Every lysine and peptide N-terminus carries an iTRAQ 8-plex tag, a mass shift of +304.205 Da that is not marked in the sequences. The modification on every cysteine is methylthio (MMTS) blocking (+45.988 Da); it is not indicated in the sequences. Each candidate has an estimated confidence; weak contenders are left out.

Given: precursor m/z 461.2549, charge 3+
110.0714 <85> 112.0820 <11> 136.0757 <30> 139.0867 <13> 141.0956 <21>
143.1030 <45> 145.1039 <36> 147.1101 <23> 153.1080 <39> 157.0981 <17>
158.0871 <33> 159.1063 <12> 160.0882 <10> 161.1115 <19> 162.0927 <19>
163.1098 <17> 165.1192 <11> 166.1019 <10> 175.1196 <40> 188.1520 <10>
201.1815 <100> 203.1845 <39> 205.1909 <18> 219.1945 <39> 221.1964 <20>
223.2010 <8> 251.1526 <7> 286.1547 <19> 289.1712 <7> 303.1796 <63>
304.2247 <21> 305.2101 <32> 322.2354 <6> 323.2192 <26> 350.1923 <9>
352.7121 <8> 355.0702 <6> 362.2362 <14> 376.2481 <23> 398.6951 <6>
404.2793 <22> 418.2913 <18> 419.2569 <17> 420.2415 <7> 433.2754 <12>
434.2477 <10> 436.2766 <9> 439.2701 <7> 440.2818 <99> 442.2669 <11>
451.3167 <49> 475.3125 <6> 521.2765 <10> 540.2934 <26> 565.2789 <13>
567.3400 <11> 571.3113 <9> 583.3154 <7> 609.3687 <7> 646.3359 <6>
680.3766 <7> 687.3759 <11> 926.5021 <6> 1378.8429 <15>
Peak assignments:
175.1196 y1
286.1547 y2-NH3
303.1796 y2
434.2477 b1
540.2934 b6++
565.2789 y4
687.3759 b3-NH3
Candidate sequences:
* ERNIFDQR - fairly high, 90%
Calculated mass: 1380.7417 Da
Error: +0.9 ppm
Bonds covered: 4 of 7
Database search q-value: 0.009
Measured neutral mass: 1380.743 Da
Order taken from the database: R2-I4, F5-D6

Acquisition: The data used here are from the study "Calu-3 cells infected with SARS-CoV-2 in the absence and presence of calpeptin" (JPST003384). The sample was prepared from Homo sapiens. Experimental condition: strain: Calu-3; material: cells. Proteolysis: trypsin. Run on TripleTOF 5600.